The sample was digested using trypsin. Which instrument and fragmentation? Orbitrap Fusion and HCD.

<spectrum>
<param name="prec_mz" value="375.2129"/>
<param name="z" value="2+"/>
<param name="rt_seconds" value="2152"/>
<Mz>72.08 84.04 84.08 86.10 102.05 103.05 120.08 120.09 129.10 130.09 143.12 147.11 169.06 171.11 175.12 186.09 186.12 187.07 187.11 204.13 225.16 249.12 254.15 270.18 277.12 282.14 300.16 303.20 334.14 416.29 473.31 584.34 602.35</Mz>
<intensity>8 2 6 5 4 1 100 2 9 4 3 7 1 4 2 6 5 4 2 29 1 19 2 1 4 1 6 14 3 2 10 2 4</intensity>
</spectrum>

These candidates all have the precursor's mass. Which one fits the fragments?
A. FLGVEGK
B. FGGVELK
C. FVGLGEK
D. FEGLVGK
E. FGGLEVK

Candidate D. Matched b and y ion counts: 3 for A, 2 for B, 2 for C, 8 for D and 2 for E.

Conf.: 0.99
Ions assigned:
m/z 147.11: y1
m/z 204.13: y2
m/z 303.20: y3
m/z 416.29: y4
m/z 473.31: y5
m/z 602.35: y6
m/z 277.12: b2
m/z 334.14: b3
m/z 129.10: y1-H2O
m/z 130.09: y1-NH3
m/z 186.12: y2-H2O
m/z 187.11: y2-NH3
m/z 584.34: y6-H2O
m/z 249.12: a2
m/z 143.12: GL-CO internal
m/z 169.06: EG-H2O internal
m/z 171.11: GL internal
m/z 187.07: EG internal
m/z 270.18: GLV internal
m/z 282.14: EGL-H2O internal
m/z 300.16: EGL internal
m/z 72.08: imm. V
m/z 84.04: imm. E-H2O
m/z 84.08: imm. K-NH3
m/z 86.10: imm. L/I
m/z 102.05: imm. E
m/z 120.08: imm. F